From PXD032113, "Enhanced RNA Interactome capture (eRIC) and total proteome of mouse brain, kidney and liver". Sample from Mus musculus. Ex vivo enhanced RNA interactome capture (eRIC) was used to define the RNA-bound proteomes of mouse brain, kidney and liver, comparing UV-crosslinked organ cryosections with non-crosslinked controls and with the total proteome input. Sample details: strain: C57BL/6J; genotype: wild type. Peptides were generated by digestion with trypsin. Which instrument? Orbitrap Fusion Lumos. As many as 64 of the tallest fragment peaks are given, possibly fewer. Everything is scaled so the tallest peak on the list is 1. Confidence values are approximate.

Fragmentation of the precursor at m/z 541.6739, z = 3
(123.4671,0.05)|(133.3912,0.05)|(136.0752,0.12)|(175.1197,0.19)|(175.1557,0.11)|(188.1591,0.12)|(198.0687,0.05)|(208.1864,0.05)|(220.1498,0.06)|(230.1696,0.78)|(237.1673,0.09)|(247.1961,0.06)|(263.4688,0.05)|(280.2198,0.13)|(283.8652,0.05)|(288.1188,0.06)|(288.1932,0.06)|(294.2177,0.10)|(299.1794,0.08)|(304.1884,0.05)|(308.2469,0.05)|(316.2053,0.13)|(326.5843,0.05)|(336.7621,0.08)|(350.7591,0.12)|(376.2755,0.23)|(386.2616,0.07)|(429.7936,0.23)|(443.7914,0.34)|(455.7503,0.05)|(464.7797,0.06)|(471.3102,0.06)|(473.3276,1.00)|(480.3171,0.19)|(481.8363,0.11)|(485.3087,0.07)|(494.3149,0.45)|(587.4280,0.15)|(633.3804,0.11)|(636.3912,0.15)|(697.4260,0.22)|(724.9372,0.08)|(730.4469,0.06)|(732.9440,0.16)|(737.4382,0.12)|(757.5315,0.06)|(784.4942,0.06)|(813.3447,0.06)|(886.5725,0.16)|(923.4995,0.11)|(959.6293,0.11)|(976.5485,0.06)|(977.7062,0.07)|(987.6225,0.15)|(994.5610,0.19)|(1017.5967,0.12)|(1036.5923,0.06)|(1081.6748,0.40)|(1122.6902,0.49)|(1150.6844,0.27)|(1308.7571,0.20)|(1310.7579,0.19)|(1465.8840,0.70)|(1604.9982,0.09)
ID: [TMT6plex]-K[TMT6plex]LGETYPK[TMT6plex] (0.99)
Mods: a TMT 6/10/11-plex tag on the N-terminus, a TMT 6/10/11-plex tag on K1 and a TMT 6/10/11-plex tag on K8; Formula: C67[13C]12H130N13[15N]3O19; Calculated mass: 1622.0012 Da; Matched intensity: 51%; Source protein: Aminopeptidase B (Rnpep, Q8VCT3); Residues: 555-562; Taxon: Mus musculus
Labelled peaks: 136.0752 (immonium Y) | 230.1696 (intact tag) | 237.1673 (y2 2+) | 288.1188 (int(GET)) | 294.2177 (b1 2+) | 350.7591 (b2 2+) | 376.2755 (y1) | 443.7914 (b4 2+) | 473.3276 (y2) | 485.3087 (b5-H2O 2+) | 494.3149 (b5 2+) | 587.4280 (b1) | 636.3912 (y3) | 737.4382 (y4) | 757.5315 (b3) | 886.5725 (b4) | 923.4995 (y6) | 959.6293 (a5) | 987.6225 (b5) | 1036.5923 (y7) | 1122.6902 (a6) | 1150.6844 (b6)